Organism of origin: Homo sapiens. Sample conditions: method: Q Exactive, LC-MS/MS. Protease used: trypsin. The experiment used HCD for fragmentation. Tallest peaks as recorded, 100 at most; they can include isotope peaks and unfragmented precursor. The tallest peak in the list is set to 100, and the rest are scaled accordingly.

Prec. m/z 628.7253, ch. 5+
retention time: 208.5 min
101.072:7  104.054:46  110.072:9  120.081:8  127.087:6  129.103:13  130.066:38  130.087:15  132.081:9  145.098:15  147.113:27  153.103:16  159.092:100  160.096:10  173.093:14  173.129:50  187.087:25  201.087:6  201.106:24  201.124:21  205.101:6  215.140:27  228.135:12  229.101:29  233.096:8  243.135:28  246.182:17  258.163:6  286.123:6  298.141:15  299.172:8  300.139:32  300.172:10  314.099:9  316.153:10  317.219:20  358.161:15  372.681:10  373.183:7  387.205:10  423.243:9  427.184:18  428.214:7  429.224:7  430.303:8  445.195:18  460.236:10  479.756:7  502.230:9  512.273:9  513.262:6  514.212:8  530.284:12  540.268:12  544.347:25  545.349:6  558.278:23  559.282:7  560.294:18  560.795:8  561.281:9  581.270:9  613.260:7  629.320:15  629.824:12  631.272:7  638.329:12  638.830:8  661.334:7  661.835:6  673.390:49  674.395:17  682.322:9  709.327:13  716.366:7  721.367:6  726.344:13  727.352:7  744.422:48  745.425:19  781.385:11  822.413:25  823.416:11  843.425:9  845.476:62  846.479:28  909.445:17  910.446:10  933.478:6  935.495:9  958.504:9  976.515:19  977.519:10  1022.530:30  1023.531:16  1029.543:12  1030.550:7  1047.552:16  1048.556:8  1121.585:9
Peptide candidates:
* LEDSLWVSLTDQHVQLPMAMTAENLAVK (confidence 0.99)
Modifications: none; Elemental formula: C138H223N35O44S2; Precursor error: +5.5 ppm; Bonds covered: 16 of 27; Protein: 3-ketoacyl-CoA thiolase, mitochondrial (ACAA2, P42765); Residues: 144-171; Organism: Homo sapiens; Observed mass: 3138.590 Da
Identified fragments: 159.092 (Imm-W), 845.476 (y8), 173.129 (SL-CO internal), 673.390 (y6), 744.422 (y7), 104.054 (Imm-M), 300.139 (PMA internal), 229.101 (PM internal), 846.479 (y8 M+1), 243.135 (b2), 147.113 (y1), 215.140 (a2), 544.347 (y5), 201.106 (PM-CO internal), 558.278 (b5), 201.124 (SL internal), 317.219 (y3), 976.515 (y9), 745.425 (y7 M+1), 445.195 (b4), 427.184 (b4-H2O), 674.395 (y6 M+1), 246.182 (y2), 1047.552 (y10), 358.161 (b3), 298.141 (DSL-H2O internal), 145.098 (TA-CO internal), 130.087 (y1-NH3), 173.093 (TA internal), 129.103 (y1-H2O), 726.344 (b6-H2O), 638.329 (y12 2+), 530.284 (a5), 1029.543 (y10-H2O), 540.268 (b5-H2O), 228.135 (VQ internal), 300.172 (LW internal), 160.096 (Imm-W M+1), 977.519 (y9 M+1), 316.153 (DSL internal), 387.205 (SLW internal), 843.425 (b7), 502.230 (DSLW internal), 958.504 (y9-H2O), 423.243 (y8 2+), 110.072 (Imm-H), 299.172 (NLA internal), 430.303 (y4), 1048.556 (y10 M+1), 233.096 (MT internal), 638.830 (y12 2+ M+1), 428.214 (AENL internal), 479.756 (y9-H2O 2+), 1030.550 (y10-H2O M+1), 727.352 (b6-H2O M+1), 101.072 (Imm-Q), 559.282 (b5 M+1), 205.101 (MT-CO internal), 201.087 (AE internal), 545.349 (y5 M+1)